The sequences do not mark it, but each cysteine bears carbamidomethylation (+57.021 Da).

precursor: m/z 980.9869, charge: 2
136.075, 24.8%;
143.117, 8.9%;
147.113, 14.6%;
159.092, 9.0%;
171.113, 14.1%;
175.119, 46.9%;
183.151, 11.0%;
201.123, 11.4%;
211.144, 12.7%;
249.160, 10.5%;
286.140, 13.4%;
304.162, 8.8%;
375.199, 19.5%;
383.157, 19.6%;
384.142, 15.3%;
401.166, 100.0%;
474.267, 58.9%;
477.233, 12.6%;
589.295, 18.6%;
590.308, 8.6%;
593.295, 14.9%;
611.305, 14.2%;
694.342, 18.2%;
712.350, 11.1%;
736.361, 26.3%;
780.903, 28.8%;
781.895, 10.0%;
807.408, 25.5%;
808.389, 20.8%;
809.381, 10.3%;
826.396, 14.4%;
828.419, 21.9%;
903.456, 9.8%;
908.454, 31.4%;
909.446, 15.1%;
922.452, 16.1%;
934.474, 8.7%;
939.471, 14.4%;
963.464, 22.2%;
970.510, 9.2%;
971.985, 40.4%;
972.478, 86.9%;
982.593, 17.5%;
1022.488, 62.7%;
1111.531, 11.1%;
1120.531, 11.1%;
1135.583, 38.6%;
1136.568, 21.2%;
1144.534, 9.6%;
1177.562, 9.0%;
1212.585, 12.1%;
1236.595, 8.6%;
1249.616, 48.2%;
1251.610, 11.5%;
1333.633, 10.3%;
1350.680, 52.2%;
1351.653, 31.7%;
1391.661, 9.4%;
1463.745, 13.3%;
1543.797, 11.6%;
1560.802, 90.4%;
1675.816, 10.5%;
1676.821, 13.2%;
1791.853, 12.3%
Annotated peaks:
y1 175.119
y2 304.162
y3 375.199
y4 474.267
y5 589.295
y6 736.361
y7 807.408
y8 908.454
y9 1022.488
y10 1135.583
y11 1249.616
y12 1350.680
y13 1463.745
y14 1560.802
y14^2 780.903
y15 1675.816
b1 171.113
b2 286.140
b3 401.166
b5 611.305
b6 712.350
b7 826.396
b8 939.471
y12-NH3 1333.633
b3-H2O 383.157
b3-NH3 384.142
b5-H2O 593.295
b6-H2O 694.342
b7-H2O 808.389
b8-NH3 922.452
b10-H2O 1136.568
a1 143.117
parent-H2O^2 971.985
parent-NH3^2 972.478
internal PL-CO 183.151
internal PL 211.144
y15+i 1676.821
Call: [Acetyl]-KDDPLTNLNTAFDVAER
How sure: 0.90
PTMs: acetylation on the N-terminus | Mass error: +2.8 ppm | Intensity explained: 75% | Backbone bonds with an ion: 16 of 16 | From protein: Alpha-actinin-1 (Actn1, Q7TPR4) | Taxon: Mus musculus | Precursor neutral mass: 1959.959 Da | Stretches of unproven order: none

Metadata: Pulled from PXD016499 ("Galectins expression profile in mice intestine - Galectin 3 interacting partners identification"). The sample material stems from Mus musculus. Recorded for this sample: strain: C57BL/6; material: jejunum enterocytes. The protease used was trypsin. Acquired with HCD fragmentation.